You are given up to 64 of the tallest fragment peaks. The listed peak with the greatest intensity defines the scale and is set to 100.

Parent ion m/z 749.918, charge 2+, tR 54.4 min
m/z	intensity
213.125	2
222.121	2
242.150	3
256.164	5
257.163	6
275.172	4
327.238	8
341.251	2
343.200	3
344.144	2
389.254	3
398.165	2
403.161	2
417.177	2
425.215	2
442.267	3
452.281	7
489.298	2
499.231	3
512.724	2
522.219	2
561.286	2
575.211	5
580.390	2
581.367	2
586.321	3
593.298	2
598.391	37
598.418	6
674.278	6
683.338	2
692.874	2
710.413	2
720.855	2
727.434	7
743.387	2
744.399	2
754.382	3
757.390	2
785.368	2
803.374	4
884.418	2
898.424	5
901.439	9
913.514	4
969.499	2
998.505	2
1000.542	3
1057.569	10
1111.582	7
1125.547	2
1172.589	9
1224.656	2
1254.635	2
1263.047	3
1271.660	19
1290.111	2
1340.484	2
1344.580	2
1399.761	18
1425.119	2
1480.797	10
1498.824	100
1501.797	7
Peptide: VKVDGSWEPLLQK (confident)
PTMs: none; Backbone bonds with an ion: 11 of 12; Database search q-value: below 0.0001; Precursor neutral mass: 1497.821 Da
Assignments:
* 1498.824 = prec
* 598.391 = y5
* 1271.660 = y11
* 1399.761 = y12
* 1057.569 = y9
* 901.439 = b8
* 1172.589 = y10
* 327.238 = b3
* 1111.582 = b10
* 727.434 = y6
* 257.163 = y2-H2O
* 913.514 = y7
* 275.172 = y2
* 586.321 = b6
* 242.150 = int(LQ)
* 343.200 = int(KVD)
* 754.382 = b7-H2O
* 1000.542 = y8
* 442.267 = b4
* 998.505 = b9
* 1254.635 = y11-NH3
* 710.413 = y6-NH3
* 581.367 = y5-NH3
* 884.418 = b8-NH3
* 1224.656 = b11
* 403.161 = int(SWE)

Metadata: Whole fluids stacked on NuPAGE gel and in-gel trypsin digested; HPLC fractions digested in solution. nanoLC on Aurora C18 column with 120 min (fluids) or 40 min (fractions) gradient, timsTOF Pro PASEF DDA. Digest: trypsin. The peptides were measured on timsTOF Pro.